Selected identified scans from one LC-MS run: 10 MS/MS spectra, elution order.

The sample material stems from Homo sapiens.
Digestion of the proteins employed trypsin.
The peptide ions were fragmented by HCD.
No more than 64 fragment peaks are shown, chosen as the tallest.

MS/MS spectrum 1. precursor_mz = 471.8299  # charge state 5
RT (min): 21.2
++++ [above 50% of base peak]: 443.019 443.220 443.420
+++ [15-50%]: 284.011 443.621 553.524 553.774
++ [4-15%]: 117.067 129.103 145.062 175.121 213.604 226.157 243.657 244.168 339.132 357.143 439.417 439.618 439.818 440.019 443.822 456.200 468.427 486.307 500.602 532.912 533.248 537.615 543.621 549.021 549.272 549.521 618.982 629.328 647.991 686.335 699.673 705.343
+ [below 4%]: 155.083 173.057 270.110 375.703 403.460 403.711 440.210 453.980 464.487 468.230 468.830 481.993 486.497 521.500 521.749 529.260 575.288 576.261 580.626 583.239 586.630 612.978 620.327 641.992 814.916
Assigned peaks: {"y2 +PK": 244.168, "y5 +GGK": 486.307, "y5^2": 243.657, "y11^2": 629.328, "y13^3 +NK": 500.602, "y14^2 +E": 814.916, "y14^3": 543.621, "y15^3 +E": 586.630, "y16^3 +P": 618.982, "y17^3 +S": 647.991, "y18^3 +D": 686.335, "y19^3 +G": 705.343, "y20^5 +P": 443.019, "b2 +GS": 145.062, "y1-H2O": 129.103, "y2-H2O": 226.157, "y11-H2O^2": 620.327, "a2": 117.067, "p-H2O^5": 468.230, "p-NH3^5": 468.427, "y20^5 isotope": 443.220, "y20^5 2nd isotope": 443.420, "y20^5 3rd isotope": 443.621}
What it could be:
#1 GSPGDSPEENKERVEEEGGKPK, 0.99
Elemental formula: C96H155N29O40 | Explained intensity: 58%

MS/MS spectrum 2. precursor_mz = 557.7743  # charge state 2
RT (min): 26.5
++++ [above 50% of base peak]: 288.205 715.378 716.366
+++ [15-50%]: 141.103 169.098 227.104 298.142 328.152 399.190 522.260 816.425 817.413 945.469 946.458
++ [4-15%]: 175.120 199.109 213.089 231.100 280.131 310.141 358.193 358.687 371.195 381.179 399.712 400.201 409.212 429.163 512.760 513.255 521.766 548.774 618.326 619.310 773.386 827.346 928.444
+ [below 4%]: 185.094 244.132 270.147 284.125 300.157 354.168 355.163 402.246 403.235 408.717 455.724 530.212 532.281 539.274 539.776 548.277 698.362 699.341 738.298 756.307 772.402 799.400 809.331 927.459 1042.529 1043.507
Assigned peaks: {"y1 +R": 175.120, "y2 +L": 288.205, "y3 +N[+0.9840]": 403.235, "y4 +E": 532.281, "y5 +S": 619.310, "y6 +P": 716.366, "y6^2": 358.687, "y7 +T": 817.413, "y7^2": 409.212, "y8 +E": 946.458, "y9 +P": 1043.507, "y9^2": 522.260, "b2 +AP": 169.098, "b3 +E": 298.142, "b4 +T": 399.190, "b8": 827.346, "y6-H2O": 698.362, "y6-NH3": 699.341, "y7-H2O": 799.400, "y7-H2O^2": 400.201, "y8-H2O": 928.444, "y9-H2O^2": 513.255, "b3-H2O": 280.131, "b4-H2O": 381.179, "b8-H2O": 809.331, "a2": 141.103, "a3": 270.147, "a4": 371.195, "p-H2O^2": 548.774, "int PS": 185.094, "int TP": 199.109, "int ET-H2O": 213.089, "int PE": 227.104, "int ET": 231.100, "int PET-H2O": 310.141, "int PET": 328.152, "int PSEN[+0.9840]": 429.163}
What it could be:
#1 APETPSEN[+0.9840]LR, 0.99
Elemental formula: C46H75N13O19 | Explained intensity: 77%

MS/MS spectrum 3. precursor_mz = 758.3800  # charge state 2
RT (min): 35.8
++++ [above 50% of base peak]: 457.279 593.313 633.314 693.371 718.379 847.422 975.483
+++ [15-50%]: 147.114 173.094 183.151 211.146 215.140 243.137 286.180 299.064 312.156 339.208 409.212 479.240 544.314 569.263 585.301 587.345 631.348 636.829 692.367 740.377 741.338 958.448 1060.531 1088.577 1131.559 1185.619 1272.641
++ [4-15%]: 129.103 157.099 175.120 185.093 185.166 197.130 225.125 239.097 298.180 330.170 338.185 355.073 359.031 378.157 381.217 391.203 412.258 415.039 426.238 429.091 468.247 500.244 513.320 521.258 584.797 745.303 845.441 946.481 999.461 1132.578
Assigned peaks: {"y1 +K": 147.114, "y5": 457.279, "y6 +S": 544.314, "y7 +S": 631.348, "y8 +S": 718.379, "y9 +E": 847.422, "y10 +Q": 975.483, "y11 +L": 1088.577, "y12 +P": 1185.619, "y12^2": 593.313, "y13 +S": 1272.641, "y13^2": 636.829, "y14^2 +L": 693.371, "b2 +EL": 243.137, "b3 +S": 330.170, "y1-H2O": 129.103, "y3-NH3": 286.180, "y10-NH3": 958.448, "y10-H2O^2": 479.240, "y12-NH3^2": 584.797, "b2-H2O": 225.125, "b3-H2O": 312.156, "b4-H2O": 409.212, "a2": 215.140, "int GV": 157.099, "int PL-CO": 183.151, "int SP": 185.093, "int PL": 211.146, "int LSP": 298.180, "int PLQ": 339.208, "int SPLQ": 426.238, "int PLQE": 468.247, "y12-NH3^2 isotope": 585.301}
What it could be:
#1 ELSPLQESSSPGGVK as its M+1 isotope, 0.90
Elemental formula: C64H107N17O25 | Explained intensity: 68%

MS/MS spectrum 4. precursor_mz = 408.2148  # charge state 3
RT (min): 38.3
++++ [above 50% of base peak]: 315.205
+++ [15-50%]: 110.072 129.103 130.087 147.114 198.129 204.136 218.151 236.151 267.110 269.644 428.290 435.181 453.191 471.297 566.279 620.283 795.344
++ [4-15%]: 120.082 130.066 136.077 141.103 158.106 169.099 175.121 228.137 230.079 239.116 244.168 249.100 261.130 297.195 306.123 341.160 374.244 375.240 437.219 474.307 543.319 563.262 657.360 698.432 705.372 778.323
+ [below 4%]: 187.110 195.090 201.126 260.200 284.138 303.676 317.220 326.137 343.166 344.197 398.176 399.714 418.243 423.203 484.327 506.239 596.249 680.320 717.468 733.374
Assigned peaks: {"y1 +K": 147.114, "y2 +A": 218.151, "y3 +P": 315.205, "y3^2": 158.106, "y4 +L": 428.290, "y5 +N[+0.9840]": 543.319, "y6 +N": 657.360, "b2 +HE": 267.110, "b3 +W": 453.191, "b4 +L": 566.279, "b5 +N": 680.320, "b6 +N[+0.9840]": 795.344, "b6^2": 398.176, "y1-H2O": 129.103, "y1-NH3": 130.087, "y2-NH3": 201.126, "y3-H2O": 297.195, "b2-H2O": 249.100, "b3-H2O": 435.181, "b6-NH3": 778.323, "a2": 239.116, "int PA-CO": 141.103, "int PA": 169.099, "int LN": 228.137, "int NN[+0.9840]": 230.079, "int LNN[+0.9840]": 343.166, "immonium H": 110.072}
What it could be:
#1 HEWLNN[+0.9840]LPAK, 0.99
Elemental formula: C56H83N15O16 | Explained intensity: 59%

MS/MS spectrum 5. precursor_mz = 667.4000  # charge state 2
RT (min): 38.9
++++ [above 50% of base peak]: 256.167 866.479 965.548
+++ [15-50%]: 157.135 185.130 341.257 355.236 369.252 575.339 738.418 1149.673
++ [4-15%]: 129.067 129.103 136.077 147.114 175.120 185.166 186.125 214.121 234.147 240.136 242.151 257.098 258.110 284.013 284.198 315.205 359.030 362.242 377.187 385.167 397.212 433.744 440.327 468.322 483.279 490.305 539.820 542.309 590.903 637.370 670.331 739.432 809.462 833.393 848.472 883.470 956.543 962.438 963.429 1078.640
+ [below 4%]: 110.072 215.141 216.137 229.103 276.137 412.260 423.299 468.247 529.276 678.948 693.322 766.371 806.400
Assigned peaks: {"y1 +K": 147.114, "y2 +S": 234.147, "y3 +K": 362.242, "y4 +Q": 490.305, "y5 +F": 637.370, "y6 +T": 738.418, "y7 +A": 809.462, "y8 +G": 866.479, "y8^2": 433.744, "y9 +V": 965.548, "y9^2": 483.279, "y10 +L": 1078.640, "y10^2": 539.820, "y11 +A": 1149.673, "y11^2": 575.339, "b2 +AI": 185.130, "b3 +A": 256.167, "b4 +L": 369.252, "b5 +V": 468.322, "y1-H2O": 129.103, "y2-H2O": 216.137, "y8-H2O": 848.472, "a2": 157.135, "a4": 341.257, "a5": 440.327, "int GA": 129.067, "int FQ": 276.137, "int ALV": 284.198, "int TFQ": 377.187}
What it could be:
#1 AIALVGATFQKSK, 0.99
Elemental formula: C61H104N16O17 | Explained intensity: 75%

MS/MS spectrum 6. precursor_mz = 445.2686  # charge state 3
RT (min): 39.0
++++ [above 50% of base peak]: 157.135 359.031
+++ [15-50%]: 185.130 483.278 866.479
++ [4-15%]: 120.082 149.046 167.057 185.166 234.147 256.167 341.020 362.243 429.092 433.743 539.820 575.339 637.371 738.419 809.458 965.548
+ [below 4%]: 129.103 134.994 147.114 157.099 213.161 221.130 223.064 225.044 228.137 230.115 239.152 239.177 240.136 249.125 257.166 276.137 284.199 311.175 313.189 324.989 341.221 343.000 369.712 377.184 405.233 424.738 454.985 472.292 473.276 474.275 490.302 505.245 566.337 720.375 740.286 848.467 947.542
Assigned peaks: {"y1 +K": 147.114, "y2 +S": 234.147, "y3 +K": 362.243, "y4 +Q": 490.302, "y5 +F": 637.371, "y6 +T": 738.419, "y6^2": 369.712, "y7 +A": 809.458, "y7^2": 405.233, "y8 +G": 866.479, "y8^2": 433.743, "y9 +V": 965.548, "y9^2": 483.278, "y10^2 +L": 539.820, "y11^2 +A": 575.339, "b2 +AI": 185.130, "b3 +A": 256.167, "y1-H2O": 129.103, "y4-H2O": 472.292, "y4-NH3": 473.276, "y8-H2O": 848.467, "y8-H2O^2": 424.738, "y9-H2O": 947.542, "y9-H2O^2": 474.275, "y11-H2O^2": 566.337, "a2": 157.135, "int VG": 157.099, "int LV-CO": 185.166, "int LV": 213.161, "int TF-CO": 221.130, "int VGA": 228.137, "int GAT": 230.115, "int TF": 249.125, "int FQ": 276.137, "int ALV": 284.199, "int ALVG": 341.221, "int TFQ": 377.184, "immonium F": 120.082}
What it could be:
#1 AIALVGATFQKSK, 0.99
Elemental formula: C61H104N16O17 | Explained intensity: 64%

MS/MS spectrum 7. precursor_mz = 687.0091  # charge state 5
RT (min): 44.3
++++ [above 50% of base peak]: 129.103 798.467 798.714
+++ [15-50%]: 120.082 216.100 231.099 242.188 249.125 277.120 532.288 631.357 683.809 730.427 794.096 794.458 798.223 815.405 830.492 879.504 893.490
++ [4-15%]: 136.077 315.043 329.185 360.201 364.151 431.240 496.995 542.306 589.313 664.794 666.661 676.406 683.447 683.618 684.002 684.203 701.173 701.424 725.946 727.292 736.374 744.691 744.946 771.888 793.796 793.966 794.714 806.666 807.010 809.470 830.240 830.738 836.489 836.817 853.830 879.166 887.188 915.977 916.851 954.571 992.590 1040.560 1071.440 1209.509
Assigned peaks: {"y3 +ANR": 360.201, "y4 +A": 431.240, "y5 +T": 532.288, "y6 +V": 631.357, "y7 +V": 730.427, "y8 +Y": 893.490, "y9 +F": 1040.560, "y10^2 +H": 589.313, "y20^3": 836.489, "y21^3 +Q": 879.166, "b2 +LK": 242.188, "b6": 683.447, "int SQL": 329.185, "immonium F": 120.082, "immonium Y": 136.077, "y20^3 isotope": 836.817, "y21^3 isotope": 879.504}
What it could be:
#1 LKSQLLLQKYIAQRKWKKHFYVVTAANR, 0.90
Elemental formula: C161H260N46O37 | Explained intensity: 25%

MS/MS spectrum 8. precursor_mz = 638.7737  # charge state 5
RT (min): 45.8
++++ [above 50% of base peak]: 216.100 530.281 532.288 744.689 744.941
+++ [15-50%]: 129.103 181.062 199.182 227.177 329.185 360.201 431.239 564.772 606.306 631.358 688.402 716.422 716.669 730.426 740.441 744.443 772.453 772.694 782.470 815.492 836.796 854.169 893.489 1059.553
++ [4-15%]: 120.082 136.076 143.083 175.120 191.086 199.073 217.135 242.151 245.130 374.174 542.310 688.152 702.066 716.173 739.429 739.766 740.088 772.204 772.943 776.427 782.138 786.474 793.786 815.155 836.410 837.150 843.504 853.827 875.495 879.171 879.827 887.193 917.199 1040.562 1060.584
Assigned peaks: {"y1 +R": 175.120, "y3 +AN": 360.201, "y4 +A": 431.239, "y5 +T": 532.288, "y6 +V": 631.358, "y7 +V": 730.426, "y8 +Y": 893.489, "y9 +F": 1040.562, "y18^3": 739.429, "y19^3 +Y": 793.786, "y21^3 +QK": 879.171, "b2 +SQ": 216.100, "b3 +L": 329.185, "b2-NH3": 199.073, "immonium F": 120.082, "immonium Y": 136.076, "y18^3 isotope": 739.766}
What it could be:
#1 SQLLLQKYIAQRKWKKHFYVVTAANR, 0.99
Elemental formula: C149H237N43O35 | Explained intensity: 32%

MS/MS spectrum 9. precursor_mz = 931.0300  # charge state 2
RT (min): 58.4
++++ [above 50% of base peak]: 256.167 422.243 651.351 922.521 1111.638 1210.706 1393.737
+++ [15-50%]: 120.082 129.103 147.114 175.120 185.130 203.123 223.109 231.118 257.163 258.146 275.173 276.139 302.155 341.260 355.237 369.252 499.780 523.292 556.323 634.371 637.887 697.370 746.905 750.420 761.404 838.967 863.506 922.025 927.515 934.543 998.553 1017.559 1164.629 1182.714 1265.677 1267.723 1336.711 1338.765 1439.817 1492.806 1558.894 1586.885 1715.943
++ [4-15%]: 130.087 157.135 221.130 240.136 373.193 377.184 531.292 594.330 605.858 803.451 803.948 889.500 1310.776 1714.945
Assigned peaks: {"y1 +K": 147.114, "y2 +Q": 275.173, "y3 +F": 422.243, "y4 +T": 523.292, "y5 +A": 594.330, "y6 +G": 651.351, "y7 +V": 750.420, "y8 +L": 863.506, "y9 +A": 934.543, "y12^2 +RAI": 637.887, "b2 +MV": 231.118, "b3 +A": 302.155, "b4 +A": 373.193, "b9": 927.515, "b10 +A": 998.553, "b10^2": 499.780, "b11 +L": 1111.638, "b11^2": 556.323, "b12 +V": 1210.706, "b12^2": 605.858, "b13 +G": 1267.723, "b13^2": 634.371, "b14 +A": 1338.765, "b15 +T": 1439.817, "b16 +F": 1586.885, "b17 +Q": 1714.945, "y1-H2O": 129.103, "y1-NH3": 130.087, "y2-H2O": 257.163, "y2-NH3": 258.146, "a2": 203.123, "a12": 1182.714, "a14": 1310.776, "a16": 1558.894, "p-H2O^2": 922.025, "p-NH3^2": 922.521, "int AI-CO": 157.135, "int AI": 185.130, "int AIA": 256.167, "int FQ": 276.139, "int AIAL": 369.252, "int TFQ": 377.184, "immonium F": 120.082, "b17 isotope": 1715.943}
What it could be:
#1 MVAAVDRAIALVGATFQK, 0.99
Elemental formula: C83H141N23O23S | Explained intensity: 78%

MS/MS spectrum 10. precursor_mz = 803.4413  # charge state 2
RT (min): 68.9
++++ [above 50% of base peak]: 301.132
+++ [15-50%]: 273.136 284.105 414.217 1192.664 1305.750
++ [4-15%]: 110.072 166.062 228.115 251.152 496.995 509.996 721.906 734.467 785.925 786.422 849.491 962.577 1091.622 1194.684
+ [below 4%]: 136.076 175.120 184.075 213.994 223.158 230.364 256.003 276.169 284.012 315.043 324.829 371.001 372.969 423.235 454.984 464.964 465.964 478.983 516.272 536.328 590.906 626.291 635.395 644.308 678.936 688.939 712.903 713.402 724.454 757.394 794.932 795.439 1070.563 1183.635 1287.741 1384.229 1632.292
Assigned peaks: {"y1 +R": 175.120, "y2 +T": 276.169, "y3 +F": 423.235, "y4 +L": 536.328, "y5 +V": 635.395, "y6 +V": 734.467, "y7 +D": 849.491, "y8 +L": 962.577, "y9 +E": 1091.622, "y10 +T": 1192.664, "y11 +L": 1305.750, "y12^2 +H": 721.906, "b2 +YH": 301.132, "b3 +L": 414.217, "b5 +TE": 644.308, "b6 +L": 757.394, "b9 +DVV": 1070.563, "b10 +L": 1183.635, "y11-H2O": 1287.741, "y12-H2O^2": 712.903, "y12-NH3^2": 713.402, "b5-H2O": 626.291, "a2": 273.136, "p-NH3^2": 794.932, "int HL-CO": 223.158, "int HL": 251.152, "immonium H": 110.072, "immonium Y": 136.076, "p-NH3^2 isotope": 795.439}
What it could be:
#1 YHLTELDVVLFTR, 0.99
Elemental formula: C75H116N18O21 | Explained intensity: 74%